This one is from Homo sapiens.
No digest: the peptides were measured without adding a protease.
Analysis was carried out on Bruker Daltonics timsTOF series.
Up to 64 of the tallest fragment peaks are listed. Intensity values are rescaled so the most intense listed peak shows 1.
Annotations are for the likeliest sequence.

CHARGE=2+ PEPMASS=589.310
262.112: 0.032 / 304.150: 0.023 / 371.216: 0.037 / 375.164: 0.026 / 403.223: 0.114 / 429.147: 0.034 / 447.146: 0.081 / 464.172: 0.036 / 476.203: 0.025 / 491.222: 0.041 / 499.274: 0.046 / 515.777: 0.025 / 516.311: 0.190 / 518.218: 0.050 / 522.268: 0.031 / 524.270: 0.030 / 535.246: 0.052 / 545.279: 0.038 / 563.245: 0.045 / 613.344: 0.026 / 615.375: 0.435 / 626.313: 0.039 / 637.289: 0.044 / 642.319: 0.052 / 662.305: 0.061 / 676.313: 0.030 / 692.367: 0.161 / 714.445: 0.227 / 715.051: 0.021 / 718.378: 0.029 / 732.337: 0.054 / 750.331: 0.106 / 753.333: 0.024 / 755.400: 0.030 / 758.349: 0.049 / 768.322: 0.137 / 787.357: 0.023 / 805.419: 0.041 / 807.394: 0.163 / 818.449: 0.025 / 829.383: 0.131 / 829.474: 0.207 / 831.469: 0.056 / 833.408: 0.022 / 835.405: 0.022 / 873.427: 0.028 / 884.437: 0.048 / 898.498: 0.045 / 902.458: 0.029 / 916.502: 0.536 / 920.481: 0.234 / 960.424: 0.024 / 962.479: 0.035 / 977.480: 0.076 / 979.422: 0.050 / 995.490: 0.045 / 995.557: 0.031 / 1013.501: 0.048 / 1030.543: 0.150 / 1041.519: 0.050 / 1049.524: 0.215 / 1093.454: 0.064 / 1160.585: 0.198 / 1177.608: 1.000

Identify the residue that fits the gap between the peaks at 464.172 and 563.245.
Delta = 99.073; match: valine (V) (residue mass 99.068).

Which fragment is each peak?
403.223 → y3 +VER
516.311 → y4 +I
615.375 → y5 +V
714.445 → y6 +V
829.474 → y7 +D
916.502 → y8 +S
1030.543 → y9 +N
515.777 → y9++
262.112 → b2 +FN
464.172 → b4 +SD
563.245 → b5 +V
662.305 → b6 +V
499.274 → y4-NH3
898.498 → y8-H2O
1013.501 → y9-NH3
447.146 → b4-NH3
758.349 → b7-NH3
535.246 → a5
1177.608 → parent

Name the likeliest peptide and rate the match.
FNSDVVIVER (secure)

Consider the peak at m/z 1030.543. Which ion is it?
mz=1030.543; ion=y9; description=the last 9 residues (NSDVVIVER), charge 1+

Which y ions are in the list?
y3, y4, y5, y6, y7, y8 and y9.